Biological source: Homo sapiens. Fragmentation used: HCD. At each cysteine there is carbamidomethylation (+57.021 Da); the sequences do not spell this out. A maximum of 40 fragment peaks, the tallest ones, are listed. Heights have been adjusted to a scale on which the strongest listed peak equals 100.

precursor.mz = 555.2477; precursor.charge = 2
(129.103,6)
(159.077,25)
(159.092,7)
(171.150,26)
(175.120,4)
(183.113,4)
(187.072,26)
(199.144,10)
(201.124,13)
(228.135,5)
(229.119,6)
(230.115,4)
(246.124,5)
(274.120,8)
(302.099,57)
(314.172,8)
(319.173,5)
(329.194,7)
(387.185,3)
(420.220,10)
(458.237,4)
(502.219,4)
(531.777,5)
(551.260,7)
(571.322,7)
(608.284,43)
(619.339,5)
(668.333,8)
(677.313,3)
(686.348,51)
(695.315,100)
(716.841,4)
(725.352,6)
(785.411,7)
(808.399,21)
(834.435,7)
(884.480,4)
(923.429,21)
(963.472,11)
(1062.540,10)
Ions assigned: 175.120 -> y1+ +R, 319.173 -> y3+ +GS, 420.220 -> y4+ +T, 551.260 -> y5+ +M, 608.284 -> y6+ +G, 695.315 -> y7+ +S, 808.399 -> y8+ +L, 923.429 -> y9+ +D, 187.072 -> b2+ +DA, 302.099 -> b3+ +D, 502.219 -> b5+ +LS, 159.077 -> a2+, 183.113 -> internal LS-H2O, 201.124 -> internal LS, 229.119 -> internal DL
Proposed peptides:
  DADLSGMTGSR [near certain, 99%]
Modifications: none
Theoretical neutral mass: 1108.4819 Da
Precursor mass error: -0.9 ppm
Cleavages seen: 8 of 10
Protein's organism: Homo sapiens
Order taken from the database: D1-A2, G9-S10